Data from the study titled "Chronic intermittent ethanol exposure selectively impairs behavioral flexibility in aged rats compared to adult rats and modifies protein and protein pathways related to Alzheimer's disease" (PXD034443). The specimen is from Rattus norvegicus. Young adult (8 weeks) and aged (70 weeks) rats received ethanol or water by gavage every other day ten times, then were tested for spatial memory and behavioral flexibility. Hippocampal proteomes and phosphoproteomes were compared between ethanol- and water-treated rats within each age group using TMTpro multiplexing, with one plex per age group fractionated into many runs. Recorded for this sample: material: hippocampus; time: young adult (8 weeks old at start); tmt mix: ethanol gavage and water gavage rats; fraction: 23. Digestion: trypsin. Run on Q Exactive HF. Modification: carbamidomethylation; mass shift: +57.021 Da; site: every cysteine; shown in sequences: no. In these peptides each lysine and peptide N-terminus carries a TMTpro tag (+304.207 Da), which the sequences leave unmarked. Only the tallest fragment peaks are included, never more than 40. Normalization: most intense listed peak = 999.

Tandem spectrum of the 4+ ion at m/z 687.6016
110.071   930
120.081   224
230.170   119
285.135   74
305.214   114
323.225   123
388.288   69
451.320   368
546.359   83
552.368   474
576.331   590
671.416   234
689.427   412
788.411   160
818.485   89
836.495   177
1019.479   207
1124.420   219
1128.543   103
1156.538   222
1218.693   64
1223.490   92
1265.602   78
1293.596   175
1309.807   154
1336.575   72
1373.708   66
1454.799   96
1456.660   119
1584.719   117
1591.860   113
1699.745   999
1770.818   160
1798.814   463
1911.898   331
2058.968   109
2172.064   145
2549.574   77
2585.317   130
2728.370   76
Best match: GVDPDCAHHYQDVLFHTK - 99%
Modifications: only the fixed ones | Calculated monoisotopic mass: 2746.3783 Da | Precursor error: -0.4 ppm | Share of listed intensity explained: 84% | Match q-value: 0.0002 | Precursor neutral mass: 2746.377 Da | Stretches of unproven order: G1-D3, P4-D5, C6-A7
Peak annotations: H immonium = 110.071, F immonium = 120.081, internal-FH = 285.135, intact tag = 305.214, y1 = 451.320, y2 = 552.368, b3 = 576.331, y3-H2O = 671.416, y3 = 689.427, b5 = 788.411, y4-H2O = 818.485, y4 = 836.495, b7 = 1019.479, a8 = 1128.543, b8 = 1156.538, a9 = 1265.602, b9 = 1293.596, y9 = 1454.799, b10 = 1456.660, b11 = 1584.719, y10 = 1591.860, b12 = 1699.745, a13 = 1770.818, b13 = 1798.814, b14 = 1911.898, b15 = 2058.968, y15 = 2172.064